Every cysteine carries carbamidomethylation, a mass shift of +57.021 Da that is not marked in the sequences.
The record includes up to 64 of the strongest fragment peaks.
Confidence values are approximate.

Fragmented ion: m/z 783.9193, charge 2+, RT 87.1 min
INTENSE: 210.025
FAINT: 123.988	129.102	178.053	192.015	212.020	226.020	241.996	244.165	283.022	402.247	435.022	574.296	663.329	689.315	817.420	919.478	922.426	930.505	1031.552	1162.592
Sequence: KLYMTLKDGDAVGR (prob. 90%)
Chemical formula: C68H115N19O21S
Explained intensity: 12%
Cleavages seen: 7 of 13
Species: Pseudomonas putida
Observed mass: 1565.824 Da
Fragment ions:
mz,ion
402.247,y4
574.296,y6
817.420,y8
930.505,y9
1031.552,y10
1162.592,y11
663.329,y12^2+

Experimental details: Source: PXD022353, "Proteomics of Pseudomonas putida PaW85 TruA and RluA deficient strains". Sample origin: Pseudomonas putida KT2440. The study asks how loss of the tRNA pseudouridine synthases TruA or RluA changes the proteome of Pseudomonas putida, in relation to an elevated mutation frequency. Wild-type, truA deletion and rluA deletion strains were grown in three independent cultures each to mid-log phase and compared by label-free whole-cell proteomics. The sample was digested using trypsin. Analysis was carried out on LTQ Orbitrap XL.